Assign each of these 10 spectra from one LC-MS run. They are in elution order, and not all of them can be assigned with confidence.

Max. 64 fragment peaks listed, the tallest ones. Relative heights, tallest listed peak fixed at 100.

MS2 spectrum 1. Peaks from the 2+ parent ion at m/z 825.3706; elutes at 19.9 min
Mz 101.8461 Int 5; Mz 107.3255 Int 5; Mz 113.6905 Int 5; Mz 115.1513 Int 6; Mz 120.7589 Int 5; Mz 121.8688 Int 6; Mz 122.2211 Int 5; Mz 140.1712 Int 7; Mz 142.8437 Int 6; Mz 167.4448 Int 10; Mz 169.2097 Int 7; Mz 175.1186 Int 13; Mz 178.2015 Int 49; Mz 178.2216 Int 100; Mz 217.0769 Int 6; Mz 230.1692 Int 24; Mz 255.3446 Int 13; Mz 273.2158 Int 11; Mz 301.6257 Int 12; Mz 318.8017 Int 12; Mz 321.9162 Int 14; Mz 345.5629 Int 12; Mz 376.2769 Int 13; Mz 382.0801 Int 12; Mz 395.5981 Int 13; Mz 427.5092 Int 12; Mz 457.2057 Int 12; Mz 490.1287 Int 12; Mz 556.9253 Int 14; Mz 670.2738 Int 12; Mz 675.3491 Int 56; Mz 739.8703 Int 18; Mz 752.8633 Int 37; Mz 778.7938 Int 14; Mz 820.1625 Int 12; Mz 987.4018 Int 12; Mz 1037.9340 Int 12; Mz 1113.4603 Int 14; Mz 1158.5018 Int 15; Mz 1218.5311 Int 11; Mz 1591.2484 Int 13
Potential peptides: unidentified

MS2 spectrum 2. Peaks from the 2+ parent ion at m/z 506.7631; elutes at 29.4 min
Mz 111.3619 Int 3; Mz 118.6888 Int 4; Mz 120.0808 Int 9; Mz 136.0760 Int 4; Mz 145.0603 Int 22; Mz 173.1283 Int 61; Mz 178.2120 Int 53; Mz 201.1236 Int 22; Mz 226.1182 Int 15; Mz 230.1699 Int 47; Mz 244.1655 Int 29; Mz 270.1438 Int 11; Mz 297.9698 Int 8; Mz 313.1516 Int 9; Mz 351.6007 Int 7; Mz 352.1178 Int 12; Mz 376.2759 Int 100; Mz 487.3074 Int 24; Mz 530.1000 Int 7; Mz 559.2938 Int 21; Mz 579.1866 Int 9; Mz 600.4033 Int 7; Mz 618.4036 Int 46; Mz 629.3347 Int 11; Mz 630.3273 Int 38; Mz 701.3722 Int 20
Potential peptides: none found

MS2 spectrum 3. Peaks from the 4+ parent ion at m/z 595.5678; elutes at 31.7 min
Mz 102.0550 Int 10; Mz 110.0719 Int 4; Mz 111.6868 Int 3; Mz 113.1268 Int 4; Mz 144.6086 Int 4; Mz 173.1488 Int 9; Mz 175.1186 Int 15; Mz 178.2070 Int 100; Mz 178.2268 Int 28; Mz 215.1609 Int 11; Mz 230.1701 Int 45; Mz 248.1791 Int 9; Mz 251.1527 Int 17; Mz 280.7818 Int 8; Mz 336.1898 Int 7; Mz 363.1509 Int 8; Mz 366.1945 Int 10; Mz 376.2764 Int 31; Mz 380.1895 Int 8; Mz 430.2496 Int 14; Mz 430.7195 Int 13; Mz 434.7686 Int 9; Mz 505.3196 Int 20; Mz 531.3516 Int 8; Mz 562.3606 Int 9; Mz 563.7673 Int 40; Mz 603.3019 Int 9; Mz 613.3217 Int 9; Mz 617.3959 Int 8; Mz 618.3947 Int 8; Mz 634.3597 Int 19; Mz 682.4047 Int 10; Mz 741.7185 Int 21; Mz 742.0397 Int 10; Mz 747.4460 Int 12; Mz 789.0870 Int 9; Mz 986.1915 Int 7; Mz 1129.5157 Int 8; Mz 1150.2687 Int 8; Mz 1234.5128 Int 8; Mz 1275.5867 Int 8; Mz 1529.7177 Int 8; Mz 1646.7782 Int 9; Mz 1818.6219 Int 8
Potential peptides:
- (tmt)-RDEEEEEEK(tmt)LEEK(tmt) - 95%
Mods: a TMT 6/10/11-plex tag on the N-terminus, a TMT 6/10/11-plex tag on K9 and a TMT 6/10/11-plex tag on K13
Share of listed intensity explained: 26%
Bonds covered: 5 of 12
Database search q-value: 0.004
Species: Mus musculus
Labelled peaks:
* 230.1701 = intact tag
* 376.2764 = y1
* 505.3196 = y2
* 634.3597 = y3
* 251.1527 = b2 2+
* 747.4460 = y4
* 102.0550 = imm(E)
* 613.3217 = b3-NH3

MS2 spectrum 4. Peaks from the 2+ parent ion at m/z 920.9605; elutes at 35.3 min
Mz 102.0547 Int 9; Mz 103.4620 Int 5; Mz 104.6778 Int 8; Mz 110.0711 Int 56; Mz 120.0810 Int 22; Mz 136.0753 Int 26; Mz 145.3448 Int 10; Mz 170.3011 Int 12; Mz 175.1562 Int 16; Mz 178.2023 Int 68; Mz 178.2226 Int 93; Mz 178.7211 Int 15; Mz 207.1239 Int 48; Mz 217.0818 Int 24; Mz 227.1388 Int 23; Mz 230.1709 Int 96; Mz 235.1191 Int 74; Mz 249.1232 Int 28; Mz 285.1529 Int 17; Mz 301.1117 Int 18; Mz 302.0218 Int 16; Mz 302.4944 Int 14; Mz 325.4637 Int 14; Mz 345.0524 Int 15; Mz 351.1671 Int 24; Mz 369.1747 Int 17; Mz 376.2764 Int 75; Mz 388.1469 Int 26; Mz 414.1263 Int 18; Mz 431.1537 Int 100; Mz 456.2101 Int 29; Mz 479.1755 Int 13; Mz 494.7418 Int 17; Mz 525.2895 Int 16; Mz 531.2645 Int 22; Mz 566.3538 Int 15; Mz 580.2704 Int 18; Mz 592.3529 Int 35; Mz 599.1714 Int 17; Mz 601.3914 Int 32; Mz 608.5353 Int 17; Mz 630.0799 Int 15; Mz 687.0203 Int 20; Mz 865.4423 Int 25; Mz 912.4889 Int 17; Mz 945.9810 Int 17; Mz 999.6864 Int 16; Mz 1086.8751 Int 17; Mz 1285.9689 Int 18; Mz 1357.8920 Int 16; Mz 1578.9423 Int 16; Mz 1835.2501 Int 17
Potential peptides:
- (ac)-ALPHSEDAITGDTDK(tmt) - 60%
Labelled peaks:
* 230.1709 = intact tag
* 376.2764 = y1
* 110.0711 = imm(H)
* 592.3529 = y3
* 865.4423 = y6
* 227.1388 = b2
* 525.2895 = y8 2+
* 102.0547 = imm(E)

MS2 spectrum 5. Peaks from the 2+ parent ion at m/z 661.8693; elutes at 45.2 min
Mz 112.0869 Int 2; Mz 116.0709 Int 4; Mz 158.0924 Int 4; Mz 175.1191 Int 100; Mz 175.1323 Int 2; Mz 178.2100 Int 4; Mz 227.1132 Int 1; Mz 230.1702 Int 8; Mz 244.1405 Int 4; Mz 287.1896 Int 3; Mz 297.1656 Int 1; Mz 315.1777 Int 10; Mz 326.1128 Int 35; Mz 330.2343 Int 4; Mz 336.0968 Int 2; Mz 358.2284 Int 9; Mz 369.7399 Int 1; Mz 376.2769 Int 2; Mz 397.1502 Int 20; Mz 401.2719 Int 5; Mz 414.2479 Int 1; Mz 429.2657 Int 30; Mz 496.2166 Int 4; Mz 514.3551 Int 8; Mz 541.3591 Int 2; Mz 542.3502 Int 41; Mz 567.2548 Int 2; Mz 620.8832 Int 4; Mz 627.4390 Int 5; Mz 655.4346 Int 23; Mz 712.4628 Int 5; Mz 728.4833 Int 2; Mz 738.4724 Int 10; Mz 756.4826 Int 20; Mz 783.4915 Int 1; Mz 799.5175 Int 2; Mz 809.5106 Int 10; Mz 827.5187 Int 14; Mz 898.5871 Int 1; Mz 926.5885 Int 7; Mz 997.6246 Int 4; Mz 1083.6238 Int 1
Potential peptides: unknown

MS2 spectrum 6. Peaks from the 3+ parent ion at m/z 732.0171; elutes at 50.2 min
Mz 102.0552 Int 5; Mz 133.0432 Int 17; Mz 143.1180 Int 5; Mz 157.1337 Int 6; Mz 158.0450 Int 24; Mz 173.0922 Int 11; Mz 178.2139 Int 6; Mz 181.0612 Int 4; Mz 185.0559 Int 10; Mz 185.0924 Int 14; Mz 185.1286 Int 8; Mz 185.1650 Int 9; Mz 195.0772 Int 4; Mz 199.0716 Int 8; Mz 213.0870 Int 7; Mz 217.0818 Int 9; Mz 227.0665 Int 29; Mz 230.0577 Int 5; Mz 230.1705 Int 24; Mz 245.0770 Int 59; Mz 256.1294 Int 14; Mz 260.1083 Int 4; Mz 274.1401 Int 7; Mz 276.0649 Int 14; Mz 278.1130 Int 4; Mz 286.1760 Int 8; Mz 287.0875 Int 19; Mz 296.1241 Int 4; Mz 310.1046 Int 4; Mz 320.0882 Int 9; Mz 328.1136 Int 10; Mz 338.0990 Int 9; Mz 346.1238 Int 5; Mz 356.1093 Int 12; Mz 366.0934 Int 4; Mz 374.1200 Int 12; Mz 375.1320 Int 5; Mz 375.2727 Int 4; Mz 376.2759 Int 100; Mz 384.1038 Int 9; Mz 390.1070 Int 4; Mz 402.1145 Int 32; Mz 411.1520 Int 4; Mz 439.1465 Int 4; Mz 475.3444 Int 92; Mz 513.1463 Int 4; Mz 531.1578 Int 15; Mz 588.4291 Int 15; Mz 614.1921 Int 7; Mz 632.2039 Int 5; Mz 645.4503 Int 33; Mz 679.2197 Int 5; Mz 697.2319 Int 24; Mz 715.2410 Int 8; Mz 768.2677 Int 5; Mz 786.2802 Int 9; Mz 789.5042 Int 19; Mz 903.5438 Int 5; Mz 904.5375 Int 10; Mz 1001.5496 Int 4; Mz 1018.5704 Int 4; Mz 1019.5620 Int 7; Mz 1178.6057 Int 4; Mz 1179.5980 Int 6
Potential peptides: unassigned

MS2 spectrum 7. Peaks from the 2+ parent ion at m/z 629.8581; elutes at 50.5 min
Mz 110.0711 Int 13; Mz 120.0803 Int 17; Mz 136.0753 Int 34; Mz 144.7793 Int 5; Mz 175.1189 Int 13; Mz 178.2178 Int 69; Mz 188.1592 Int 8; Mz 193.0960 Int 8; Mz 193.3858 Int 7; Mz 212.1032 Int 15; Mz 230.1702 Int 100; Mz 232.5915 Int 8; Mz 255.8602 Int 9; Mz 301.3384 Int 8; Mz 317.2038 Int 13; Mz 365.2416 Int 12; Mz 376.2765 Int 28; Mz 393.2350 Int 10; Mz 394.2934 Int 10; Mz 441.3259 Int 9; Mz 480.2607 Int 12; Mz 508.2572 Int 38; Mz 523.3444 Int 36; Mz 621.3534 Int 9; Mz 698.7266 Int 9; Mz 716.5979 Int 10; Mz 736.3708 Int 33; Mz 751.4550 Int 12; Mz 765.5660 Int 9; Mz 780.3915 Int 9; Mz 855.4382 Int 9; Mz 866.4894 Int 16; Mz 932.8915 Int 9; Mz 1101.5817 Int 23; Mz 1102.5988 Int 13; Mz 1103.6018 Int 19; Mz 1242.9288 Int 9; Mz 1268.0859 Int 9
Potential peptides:
- (tmt)-YDLVVHQR - 50%
Labelled peaks:
* 230.1702 = intact tag
* 508.2572 = b2
* 136.0753 = imm(Y)
* 866.4894 = y7
* 110.0711 = imm(H)
* 175.1189 = y1
* 751.4550 = y6
* 365.2416 = a1
* 480.2607 = a2
* 393.2350 = b1
* 621.3534 = b3

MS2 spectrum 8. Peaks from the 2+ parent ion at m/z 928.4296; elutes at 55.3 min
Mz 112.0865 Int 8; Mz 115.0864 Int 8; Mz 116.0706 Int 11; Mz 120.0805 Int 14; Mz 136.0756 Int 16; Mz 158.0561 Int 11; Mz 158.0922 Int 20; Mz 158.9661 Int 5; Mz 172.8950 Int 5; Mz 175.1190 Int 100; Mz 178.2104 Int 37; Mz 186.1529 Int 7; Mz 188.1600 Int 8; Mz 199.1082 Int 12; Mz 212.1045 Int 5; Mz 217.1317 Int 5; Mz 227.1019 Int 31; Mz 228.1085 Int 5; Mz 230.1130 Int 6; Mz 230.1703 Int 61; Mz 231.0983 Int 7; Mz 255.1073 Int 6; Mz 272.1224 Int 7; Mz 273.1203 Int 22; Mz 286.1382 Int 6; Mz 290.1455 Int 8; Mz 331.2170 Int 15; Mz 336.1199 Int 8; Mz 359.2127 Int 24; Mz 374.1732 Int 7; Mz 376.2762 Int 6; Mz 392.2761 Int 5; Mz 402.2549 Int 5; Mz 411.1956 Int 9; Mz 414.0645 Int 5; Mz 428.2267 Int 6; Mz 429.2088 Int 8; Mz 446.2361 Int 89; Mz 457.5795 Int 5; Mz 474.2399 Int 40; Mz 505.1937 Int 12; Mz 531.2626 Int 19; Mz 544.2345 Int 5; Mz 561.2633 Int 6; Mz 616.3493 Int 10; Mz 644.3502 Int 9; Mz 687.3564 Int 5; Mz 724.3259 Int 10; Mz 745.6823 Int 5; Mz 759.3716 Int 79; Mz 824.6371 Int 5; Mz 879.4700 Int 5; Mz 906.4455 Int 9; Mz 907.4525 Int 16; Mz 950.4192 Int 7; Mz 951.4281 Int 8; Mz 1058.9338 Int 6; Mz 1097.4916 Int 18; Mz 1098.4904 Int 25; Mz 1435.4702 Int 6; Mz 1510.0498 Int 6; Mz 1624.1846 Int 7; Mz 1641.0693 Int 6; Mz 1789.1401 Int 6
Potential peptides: unassigned

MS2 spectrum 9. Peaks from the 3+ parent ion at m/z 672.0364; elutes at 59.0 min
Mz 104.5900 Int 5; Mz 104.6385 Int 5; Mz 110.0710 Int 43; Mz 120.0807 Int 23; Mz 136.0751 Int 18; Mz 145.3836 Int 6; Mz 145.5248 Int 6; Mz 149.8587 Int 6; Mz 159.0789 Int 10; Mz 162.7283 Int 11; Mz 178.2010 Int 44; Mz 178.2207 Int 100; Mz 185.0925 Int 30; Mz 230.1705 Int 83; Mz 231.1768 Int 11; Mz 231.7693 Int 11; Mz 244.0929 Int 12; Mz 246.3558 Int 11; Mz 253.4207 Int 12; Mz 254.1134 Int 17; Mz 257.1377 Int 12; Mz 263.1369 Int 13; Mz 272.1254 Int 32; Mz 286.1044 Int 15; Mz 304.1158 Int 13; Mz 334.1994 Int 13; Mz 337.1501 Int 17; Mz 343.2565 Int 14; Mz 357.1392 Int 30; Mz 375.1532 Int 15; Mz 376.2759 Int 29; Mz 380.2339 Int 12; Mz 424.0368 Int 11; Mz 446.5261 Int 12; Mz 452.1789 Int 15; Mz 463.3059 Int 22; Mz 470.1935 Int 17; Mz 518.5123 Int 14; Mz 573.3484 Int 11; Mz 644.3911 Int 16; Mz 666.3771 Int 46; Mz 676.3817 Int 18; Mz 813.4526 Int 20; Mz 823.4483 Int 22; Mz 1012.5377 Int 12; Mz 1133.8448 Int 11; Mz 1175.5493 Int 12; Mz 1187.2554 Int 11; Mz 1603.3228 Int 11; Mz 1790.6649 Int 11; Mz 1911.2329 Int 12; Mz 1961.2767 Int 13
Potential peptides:
- (tmt)-HALDFIQHFNEGK(tmt) - 75%
Labelled peaks:
* 230.1705 = intact tag
* 666.3771 = b4
* 110.0710 = imm(H)
* 376.2759 = y1
* 120.0807 = imm(F)
* 823.4483 = y5
* 813.4526 = b5
* 676.3817 = y4

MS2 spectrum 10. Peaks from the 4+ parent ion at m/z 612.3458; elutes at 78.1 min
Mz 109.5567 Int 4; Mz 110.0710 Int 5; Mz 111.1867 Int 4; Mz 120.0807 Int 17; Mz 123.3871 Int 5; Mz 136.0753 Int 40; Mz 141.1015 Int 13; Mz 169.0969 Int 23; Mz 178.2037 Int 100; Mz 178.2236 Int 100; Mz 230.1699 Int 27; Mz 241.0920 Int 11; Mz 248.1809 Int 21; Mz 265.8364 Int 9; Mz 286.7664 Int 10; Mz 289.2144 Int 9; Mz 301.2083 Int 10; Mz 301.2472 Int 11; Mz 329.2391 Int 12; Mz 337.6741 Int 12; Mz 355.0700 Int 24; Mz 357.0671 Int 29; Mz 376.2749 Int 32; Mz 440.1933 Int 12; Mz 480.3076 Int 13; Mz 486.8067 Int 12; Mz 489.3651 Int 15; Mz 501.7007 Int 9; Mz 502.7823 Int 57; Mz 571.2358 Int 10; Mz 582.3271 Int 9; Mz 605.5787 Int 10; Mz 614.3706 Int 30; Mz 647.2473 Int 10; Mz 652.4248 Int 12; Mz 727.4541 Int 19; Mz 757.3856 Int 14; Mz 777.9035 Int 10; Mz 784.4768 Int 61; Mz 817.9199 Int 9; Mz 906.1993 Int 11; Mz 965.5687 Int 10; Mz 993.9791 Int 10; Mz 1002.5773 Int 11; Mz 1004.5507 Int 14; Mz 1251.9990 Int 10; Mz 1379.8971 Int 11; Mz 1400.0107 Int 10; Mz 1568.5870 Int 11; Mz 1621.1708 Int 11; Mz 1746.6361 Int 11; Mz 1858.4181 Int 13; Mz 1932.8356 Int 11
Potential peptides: no peptide assigned

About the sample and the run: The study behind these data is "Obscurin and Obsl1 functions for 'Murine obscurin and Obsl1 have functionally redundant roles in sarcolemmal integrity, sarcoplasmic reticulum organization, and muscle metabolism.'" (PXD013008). Origin (species): Mus musculus. Recorded for this sample: run type: fraction series; material: tibialis anterior muscle. Digestion: trypsin. MS/MS on LTQ Orbitrap Elite, fragmentation by HCD.